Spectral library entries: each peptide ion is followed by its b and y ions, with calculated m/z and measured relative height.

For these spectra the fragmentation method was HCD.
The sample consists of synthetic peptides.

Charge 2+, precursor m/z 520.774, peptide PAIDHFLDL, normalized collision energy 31
132.102 <15> y1
169.097 <29> b2
247.129 <33> y2
267.637 <13> b5 2+
282.181 <3> b3
341.171 <60> b6 2+
360.213 <5> y3
397.208 <8> b4
397.713 <17> b7 2+
455.227 <100> b8 2+
507.281 <4> y4
534.267 <44> b5
644.340 <6> y5
681.336 <36> b6
759.367 <8> y6
794.420 <16> b7
872.451 <16> y7
909.446 <20> b8
943.488 <22> y8

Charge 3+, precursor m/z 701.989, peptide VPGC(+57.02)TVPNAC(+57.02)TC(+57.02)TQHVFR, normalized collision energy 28
175.119 <8> y1
197.128 <6> b2
279.661 <3> y4 2+
322.187 <11> y2
414.181 <3> b4
421.256 <8> y3
515.228 <17> b5
524.753 <6> y8 2+
558.315 <11> y4
604.769 <6> y9 2+
614.297 <17> b6
640.287 <6> y10 2+
686.373 <8> y5
697.309 <6> y11 2+
745.835 <100> y12 2+
787.421 <11> y6
795.369 <11> y13 2+
825.392 <8> b8
842.355 <6> b15 2+
845.893 <11> y14 2+
896.429 <8> b9
925.908 <6> y15 2+
947.452 <14> y7
954.419 <19> y16 2+
965.424 <6> b17 2+
1002.945 <11> y17 2+
1048.499 <17> y8
1208.530 <8> y9
1490.663 <8> y12

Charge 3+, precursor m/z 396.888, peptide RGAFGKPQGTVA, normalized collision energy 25
189.123 <15> y2
285.167 <19> b3
309.180 <3> b6 2+
357.706 <1> b7 2+
379.214 <4> y8 2+
421.735 <8> b8 2+
432.235 <14> b4
450.246 <28> b9 2+
489.257 <14> b5
500.770 <100> b10 2+
550.304 <58> b11 2+
617.352 <23> b6
700.399 <4> y7
757.420 <4> y8
842.463 <5> b8

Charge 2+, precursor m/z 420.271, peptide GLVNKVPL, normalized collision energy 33
132.102 <2> y1
171.113 <24> b2
229.155 <100> y2
270.181 <8> b3
328.223 <7> y3
335.218 <2> y6 2+
354.724 <1> b7 2+
384.224 <5> b4
456.318 <4> y4
512.319 <6> b5
570.361 <7> y5
611.388 <28> b6
669.429 <2> y6